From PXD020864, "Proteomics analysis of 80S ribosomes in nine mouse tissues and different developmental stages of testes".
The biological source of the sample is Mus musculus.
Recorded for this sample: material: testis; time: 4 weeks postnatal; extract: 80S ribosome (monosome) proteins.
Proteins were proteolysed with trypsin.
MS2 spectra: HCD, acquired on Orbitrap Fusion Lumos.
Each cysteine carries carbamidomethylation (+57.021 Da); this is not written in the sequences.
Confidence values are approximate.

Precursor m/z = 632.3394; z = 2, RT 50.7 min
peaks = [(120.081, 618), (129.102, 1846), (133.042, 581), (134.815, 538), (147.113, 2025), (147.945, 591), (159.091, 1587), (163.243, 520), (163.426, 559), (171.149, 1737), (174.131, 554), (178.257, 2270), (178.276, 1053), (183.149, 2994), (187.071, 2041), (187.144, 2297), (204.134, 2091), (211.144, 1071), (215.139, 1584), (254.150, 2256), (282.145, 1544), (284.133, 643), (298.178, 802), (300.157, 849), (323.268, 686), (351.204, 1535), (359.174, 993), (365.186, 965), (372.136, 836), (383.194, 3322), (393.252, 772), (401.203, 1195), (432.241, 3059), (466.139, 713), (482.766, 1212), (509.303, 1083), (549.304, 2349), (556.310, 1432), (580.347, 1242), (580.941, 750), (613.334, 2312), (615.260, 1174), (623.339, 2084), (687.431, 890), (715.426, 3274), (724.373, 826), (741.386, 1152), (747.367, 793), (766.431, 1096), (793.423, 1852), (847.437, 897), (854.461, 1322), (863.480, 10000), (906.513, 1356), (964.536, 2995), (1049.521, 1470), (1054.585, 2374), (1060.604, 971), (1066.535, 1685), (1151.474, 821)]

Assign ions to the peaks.
ion	m/z
y1 +K	147.11
y4 +SFK	509.30
y5 +A	580.35
y6 +W	766.43
y7 +P	863.48
y7²⁺	432.24
y8 +T	964.54
y8²⁺	482.77
b2 +EG	187.07
b3 +I	300.16
b4 +T	401.20
y1-H2O	129.10
b3-H2O	282.15
b4-H2O	383.19
parent-H2O²⁺	623.34
immonium F	120.08
immonium W	159.09

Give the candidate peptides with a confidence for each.
EGITPWASFKK
Reliability: 99%

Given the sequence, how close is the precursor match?
The theoretical m/z is 632.3402, which gives an error of -1.3 ppm.

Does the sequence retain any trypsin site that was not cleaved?
The sequence shows 1: after K10.

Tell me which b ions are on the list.
b2, b3 and b4.